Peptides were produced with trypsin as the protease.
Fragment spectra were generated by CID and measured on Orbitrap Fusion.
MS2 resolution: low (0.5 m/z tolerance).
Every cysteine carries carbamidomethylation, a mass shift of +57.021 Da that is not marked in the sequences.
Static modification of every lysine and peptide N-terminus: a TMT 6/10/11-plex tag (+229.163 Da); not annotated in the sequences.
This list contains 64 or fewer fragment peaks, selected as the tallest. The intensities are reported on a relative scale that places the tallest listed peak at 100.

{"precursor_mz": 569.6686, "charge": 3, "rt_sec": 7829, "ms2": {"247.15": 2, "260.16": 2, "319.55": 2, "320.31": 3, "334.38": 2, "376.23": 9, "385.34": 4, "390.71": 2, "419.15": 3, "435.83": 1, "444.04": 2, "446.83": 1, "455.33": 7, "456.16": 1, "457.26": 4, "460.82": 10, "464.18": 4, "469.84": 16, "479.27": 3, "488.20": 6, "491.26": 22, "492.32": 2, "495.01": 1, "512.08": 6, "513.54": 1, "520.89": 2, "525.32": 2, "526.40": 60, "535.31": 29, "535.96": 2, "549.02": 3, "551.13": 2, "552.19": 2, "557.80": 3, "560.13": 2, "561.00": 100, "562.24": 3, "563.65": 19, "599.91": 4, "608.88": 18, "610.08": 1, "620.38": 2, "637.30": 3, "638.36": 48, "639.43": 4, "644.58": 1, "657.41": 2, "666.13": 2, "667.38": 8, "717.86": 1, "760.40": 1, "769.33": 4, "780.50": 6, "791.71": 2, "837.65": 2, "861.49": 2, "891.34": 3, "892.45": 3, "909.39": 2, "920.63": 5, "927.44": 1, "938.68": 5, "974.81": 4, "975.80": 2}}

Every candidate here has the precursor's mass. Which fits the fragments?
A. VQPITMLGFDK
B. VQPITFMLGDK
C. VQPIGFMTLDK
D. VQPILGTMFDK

It's D: VQPILGTMFDK.

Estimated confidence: 99%
Peak annotations:
mz,ion
376.23,y1
491.26,y2
638.36,y3
769.33,y4
927.44,y6
464.18,y6^2
520.89,y7^2
457.26,b2
667.38,b4
780.50,b5
390.71,b5^2
837.65,b6
938.68,b7
469.84,b7^2
535.31,b8^2
608.88,b9^2
460.82,b7-H2O^2
599.91,b9-H2O^2
526.40,a3 or b8-H2O^2
563.65,precursor-H2O^3
492.32,y2 13C